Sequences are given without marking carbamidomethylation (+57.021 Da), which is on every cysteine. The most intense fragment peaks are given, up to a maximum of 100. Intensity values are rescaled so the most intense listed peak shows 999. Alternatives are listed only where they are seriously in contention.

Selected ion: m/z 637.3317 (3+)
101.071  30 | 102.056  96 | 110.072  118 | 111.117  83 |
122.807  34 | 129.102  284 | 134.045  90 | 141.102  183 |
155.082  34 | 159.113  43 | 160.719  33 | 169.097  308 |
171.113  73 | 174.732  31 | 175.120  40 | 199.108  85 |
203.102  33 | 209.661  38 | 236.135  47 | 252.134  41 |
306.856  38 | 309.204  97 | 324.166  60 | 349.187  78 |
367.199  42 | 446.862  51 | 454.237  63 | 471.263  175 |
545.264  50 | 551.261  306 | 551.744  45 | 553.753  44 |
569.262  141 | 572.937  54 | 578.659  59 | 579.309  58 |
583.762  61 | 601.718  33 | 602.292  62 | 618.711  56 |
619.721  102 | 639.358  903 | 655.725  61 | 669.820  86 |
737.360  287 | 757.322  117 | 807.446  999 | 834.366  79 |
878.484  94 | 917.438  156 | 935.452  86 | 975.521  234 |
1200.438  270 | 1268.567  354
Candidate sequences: {"SVHSSAPAPTPAPAPAPAQR": "90%"}
Modified residues: none
Precursor mass error: -3.8 ppm
Explained intensity: 60%
Backbone bonds with an ion: 9 of 19
Species: Mus musculus
Order taken from the database: S1-H3, S4-A6, P7-A8, P9-T10, P13-A14, P15-A16, P17-Q19
Marked peaks: y8 at 807.446 | y6 at 639.358 | b2-H2O at 169.097 | b6-H2O at 551.261 | b8 at 737.360 | y10 at 975.521 | y4 at 471.263 | b10-H2O at 917.438 | b6 at 569.262 | immonium H at 110.072 | y9 at 878.484 | b10 at 935.452 | int PT at 199.108 | int PT-CO at 171.113 | y4-NH3 at 454.237 | b3 at 324.166 | y4 2+ at 236.135 | a2 at 159.113 | int PAPT at 367.199 | y1 at 175.120 | immonium Q at 101.071

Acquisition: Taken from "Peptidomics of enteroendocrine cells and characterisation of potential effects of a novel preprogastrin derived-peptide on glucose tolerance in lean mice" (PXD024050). The sample was taken from Mus musculus. No protease step here; the peptides were measured undigested. Tandem mass spectra were obtained on Q Exactive.